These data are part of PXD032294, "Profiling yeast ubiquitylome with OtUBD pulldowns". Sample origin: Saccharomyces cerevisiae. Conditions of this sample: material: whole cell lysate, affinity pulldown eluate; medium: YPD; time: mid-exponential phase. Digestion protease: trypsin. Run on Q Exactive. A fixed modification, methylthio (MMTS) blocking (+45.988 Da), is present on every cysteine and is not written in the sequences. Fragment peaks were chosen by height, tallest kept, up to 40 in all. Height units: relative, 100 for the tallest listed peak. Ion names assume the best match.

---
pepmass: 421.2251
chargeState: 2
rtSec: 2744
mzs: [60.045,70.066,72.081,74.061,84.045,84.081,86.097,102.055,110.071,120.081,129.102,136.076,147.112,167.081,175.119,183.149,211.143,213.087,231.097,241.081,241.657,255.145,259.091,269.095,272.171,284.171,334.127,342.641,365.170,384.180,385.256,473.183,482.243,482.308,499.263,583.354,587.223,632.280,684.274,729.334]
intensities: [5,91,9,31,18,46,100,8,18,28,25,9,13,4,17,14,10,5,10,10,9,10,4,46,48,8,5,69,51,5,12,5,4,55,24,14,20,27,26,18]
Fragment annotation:
70.066: immonium P
74.061: immonium T
84.045: immonium E-H2O
86.097: immonium L/I
102.055: a(1)+
175.119: y(1)+
183.149: internal-PL-CO
211.143: internal-PL
231.097: a(2)+
241.081: b(2)-H2O+
241.657: y(4)++
255.145: y(2)-NH3+
259.091: b(2)+
272.171: y(2)+
385.256: y(3)+
482.308: y(4)+
583.354: y(5)+
Best candidate: EETPLPR (prob. 0.99)
Chemical formula: C36H60N10O13 | Error: +1.8 ppm | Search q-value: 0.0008 | Protein: Heme-responsive zinc finger transcription factor HAP1 (HAP1, P0CE41) | Residues: 316-322 | Taxon: Saccharomyces cerevisiae | Residues the ladder does not order: none